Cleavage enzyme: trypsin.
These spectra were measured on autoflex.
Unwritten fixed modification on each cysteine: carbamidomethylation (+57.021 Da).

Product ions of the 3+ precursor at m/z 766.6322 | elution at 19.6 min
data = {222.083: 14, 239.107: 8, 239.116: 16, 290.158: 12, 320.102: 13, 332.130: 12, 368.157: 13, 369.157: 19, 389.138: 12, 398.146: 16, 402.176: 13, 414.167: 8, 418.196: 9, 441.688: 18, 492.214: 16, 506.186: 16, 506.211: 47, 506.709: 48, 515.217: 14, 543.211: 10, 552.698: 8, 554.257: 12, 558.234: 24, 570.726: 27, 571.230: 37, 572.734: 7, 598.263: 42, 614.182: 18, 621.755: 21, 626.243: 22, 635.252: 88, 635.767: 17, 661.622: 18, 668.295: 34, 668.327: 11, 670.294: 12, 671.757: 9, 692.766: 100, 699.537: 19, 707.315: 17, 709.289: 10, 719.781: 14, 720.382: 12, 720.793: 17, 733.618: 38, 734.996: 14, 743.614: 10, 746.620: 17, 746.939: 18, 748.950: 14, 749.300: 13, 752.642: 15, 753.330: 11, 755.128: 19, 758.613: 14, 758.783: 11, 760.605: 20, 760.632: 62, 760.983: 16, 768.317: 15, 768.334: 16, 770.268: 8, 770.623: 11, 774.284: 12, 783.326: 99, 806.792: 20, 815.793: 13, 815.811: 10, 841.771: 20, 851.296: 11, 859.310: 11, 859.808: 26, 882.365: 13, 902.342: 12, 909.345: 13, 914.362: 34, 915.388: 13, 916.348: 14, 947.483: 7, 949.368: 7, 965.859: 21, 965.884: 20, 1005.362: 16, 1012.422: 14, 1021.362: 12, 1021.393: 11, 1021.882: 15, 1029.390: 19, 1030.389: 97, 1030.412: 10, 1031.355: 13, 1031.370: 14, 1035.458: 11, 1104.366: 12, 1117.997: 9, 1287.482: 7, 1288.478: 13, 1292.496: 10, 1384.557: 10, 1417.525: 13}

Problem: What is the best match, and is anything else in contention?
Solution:
  THETFHEEEEDMDSYQDR | 99%

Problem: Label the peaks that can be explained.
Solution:
692.766  b11++
783.326  y6
1030.389  y16++
635.252  b10++
760.632  p-H2O+++
506.709  b8++ iso1
506.211  b8++
598.263  b5-H2O
571.230  b9++ iso1
668.295  y5
914.362  y7
570.726  b9++
626.243  b10-H2O++
806.792  b13-H2O++
965.884  y15++
1029.390  y8
441.688  b7++
239.116  b2
506.186  y8-H2O++
1021.882  y16-NH3++
368.157  b3
882.365  b7
815.793  b13++
753.330  b6
859.310  b14++
1021.393  y16-H2O++
418.196  y3
1287.482  y10

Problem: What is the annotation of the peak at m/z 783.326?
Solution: That peak, m/z 783.326, is y6: the last 6 residues (DSYQDR), charge 1+.

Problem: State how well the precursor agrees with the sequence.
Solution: The error is -2.9 ppm, given a calculated m/z of 766.6344.

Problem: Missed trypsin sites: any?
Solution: No missed sites.